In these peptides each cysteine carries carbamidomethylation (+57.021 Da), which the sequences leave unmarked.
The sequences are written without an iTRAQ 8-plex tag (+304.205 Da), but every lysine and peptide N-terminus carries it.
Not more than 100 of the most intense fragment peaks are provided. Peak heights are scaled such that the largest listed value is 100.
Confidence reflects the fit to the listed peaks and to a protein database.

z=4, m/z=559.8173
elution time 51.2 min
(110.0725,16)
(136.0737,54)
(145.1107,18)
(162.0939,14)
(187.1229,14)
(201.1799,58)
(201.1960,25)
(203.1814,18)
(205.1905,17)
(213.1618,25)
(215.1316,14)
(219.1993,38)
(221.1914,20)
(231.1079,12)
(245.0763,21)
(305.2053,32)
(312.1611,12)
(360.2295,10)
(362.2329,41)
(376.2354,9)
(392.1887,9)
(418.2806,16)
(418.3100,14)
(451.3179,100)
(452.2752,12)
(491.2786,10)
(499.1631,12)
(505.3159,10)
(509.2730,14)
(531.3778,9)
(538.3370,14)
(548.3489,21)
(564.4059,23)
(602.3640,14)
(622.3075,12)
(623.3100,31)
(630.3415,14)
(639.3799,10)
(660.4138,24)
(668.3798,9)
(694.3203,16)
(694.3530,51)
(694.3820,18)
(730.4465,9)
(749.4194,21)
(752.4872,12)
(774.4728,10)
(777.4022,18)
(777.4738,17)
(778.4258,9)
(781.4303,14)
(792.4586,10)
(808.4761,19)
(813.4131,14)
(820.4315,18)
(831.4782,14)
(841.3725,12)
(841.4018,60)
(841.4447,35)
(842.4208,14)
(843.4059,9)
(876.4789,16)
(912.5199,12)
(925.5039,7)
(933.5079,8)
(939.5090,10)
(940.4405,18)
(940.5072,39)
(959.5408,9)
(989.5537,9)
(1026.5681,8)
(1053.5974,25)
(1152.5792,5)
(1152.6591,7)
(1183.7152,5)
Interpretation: GM[Oxidation]GGAFVLVLYDELK (prob. 0.50) / GM[Oxidation]GGAFVLVLYDEIK (prob. 0.50)
Leucine and isoleucine cannot be told apart here.
Neutral mass: 2235.240 Da
Peak assignments (best match): {"Y immonium": 136.0737, "FVL internal": 360.2295, "b1+": 362.2329, "y1+": 451.3179, "b2+": 509.2730, "y2+": 564.4059, "b4+": 623.3100, "b5+": 694.3530, "y4+": 808.4761, "b6+": 841.4018, "b7+": 940.5072, "b9+": 1152.6591, "y7+": 1183.7152}

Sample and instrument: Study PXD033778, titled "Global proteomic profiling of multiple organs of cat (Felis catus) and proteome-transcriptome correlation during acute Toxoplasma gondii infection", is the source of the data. The sample was obtained from Felis catus. Sample details: time: 7 days post-infection. Protease used: trypsin. Run on TripleTOF 5600.